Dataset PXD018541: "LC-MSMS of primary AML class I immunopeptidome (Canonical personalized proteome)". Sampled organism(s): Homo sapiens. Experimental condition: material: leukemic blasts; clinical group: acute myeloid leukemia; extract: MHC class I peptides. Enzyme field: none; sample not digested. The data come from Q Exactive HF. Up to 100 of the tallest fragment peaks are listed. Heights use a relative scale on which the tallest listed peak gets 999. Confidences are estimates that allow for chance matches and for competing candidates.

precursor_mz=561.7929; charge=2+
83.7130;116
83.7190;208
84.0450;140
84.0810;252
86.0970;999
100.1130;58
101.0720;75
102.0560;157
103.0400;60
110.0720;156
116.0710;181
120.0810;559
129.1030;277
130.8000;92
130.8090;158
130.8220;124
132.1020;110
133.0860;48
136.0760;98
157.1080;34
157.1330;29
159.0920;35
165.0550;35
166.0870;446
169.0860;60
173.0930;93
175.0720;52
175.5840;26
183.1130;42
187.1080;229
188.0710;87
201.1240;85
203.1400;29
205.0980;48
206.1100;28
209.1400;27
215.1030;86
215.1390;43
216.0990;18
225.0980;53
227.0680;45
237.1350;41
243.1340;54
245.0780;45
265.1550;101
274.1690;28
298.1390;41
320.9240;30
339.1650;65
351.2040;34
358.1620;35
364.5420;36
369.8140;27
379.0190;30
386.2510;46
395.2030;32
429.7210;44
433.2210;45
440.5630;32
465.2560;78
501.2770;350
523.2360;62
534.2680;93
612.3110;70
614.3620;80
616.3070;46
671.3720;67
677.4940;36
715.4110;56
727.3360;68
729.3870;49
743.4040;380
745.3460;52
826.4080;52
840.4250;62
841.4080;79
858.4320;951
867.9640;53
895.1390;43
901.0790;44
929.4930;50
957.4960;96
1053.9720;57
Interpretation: RTKDIEDVF - 0.99
PTMs: none
Calculated mass: 1121.5717 Da
Explained intensity: 58%
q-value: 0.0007
From protein: Serine/arginine-rich splicing factor 1 (SRSF1, Q07955)
Position in protein: 28-36
Neutral mass: 1121.571 Da
Stretches of unproven order: R1-T2
Fragment matches: immonium E-H2O (84.05), immonium K-NH3 (84.08), immonium L/I (86.10), immonium E (102.06), immonium F (120.08), y1 (166.09), internal DV-CO (187.11), internal DV (215.10), internal IE-CO (215.14), internal ED-H2O (227.07), internal IE (243.13), internal ED (245.08), y2 (265.16), internal DIE (358.16), b3 (386.25), b7++ (429.72), y7++ (433.22), b4 (501.28), b5 (614.36), a6 (715.41), b6 (743.40), b7-H2O (840.43), b7-NH3 (841.41), b7 (858.43), b8 (957.50)